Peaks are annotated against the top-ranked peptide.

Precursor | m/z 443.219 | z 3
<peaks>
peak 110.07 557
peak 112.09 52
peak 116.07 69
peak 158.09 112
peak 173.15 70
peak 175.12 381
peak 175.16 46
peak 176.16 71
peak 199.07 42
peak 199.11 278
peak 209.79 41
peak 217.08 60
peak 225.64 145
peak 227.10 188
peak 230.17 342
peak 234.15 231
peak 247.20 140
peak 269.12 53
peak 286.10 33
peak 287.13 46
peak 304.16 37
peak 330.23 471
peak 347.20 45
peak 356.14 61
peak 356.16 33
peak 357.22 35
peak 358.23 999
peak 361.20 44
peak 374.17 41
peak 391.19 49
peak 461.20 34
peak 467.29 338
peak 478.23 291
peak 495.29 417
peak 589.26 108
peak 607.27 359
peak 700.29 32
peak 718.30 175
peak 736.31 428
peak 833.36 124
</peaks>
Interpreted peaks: 358.23 is b1, 110.07 is imm(H), 330.23 is a1, 736.31 is y6, 495.29 is b2, 175.12 is y1, 607.27 is y5, 230.17 is tag ion, 467.29 is a2, 478.23 is y4, 199.11 is internal-PE-CO, 227.10 is internal-PE, 718.30 is y6-H2O, 833.36 is y7, 158.09 is y1-NH3, 589.26 is y5-H2O, 356.14 is internal-PEE, 217.08 is internal-ES, 112.09 is imm(R-NH3), 391.19 is y3, 287.13 is y2-NH3, 361.20 is b4^2, 199.07 is internal-ES-H2O, 374.17 is y3-NH3, 304.16 is y2, 461.20 is y4-NH3
Interpretation: [+229.1629]-QHPEESSER (high)
PTMs: a TMT 6/10/11-plex tag on the N-terminus | Theoretical neutral mass: 1326.6367 Da | Explained intensity: 85% | Cleavages seen: 8 of 8 | From protein: Tight junction protein 1 (TJP1, Q07157) | Location: 1118-1126 | Precursor neutral mass: 1326.635 Da

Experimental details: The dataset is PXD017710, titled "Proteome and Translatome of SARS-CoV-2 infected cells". Origin (species): Homo sapiens. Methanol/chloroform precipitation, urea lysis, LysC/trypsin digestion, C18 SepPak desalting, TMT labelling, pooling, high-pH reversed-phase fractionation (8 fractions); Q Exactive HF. Recorded for this sample: run type: fraction series; material: cells; fraction: 2. The digesting enzyme was trypsin. Run on Q Exactive HF, fragmented with HCD.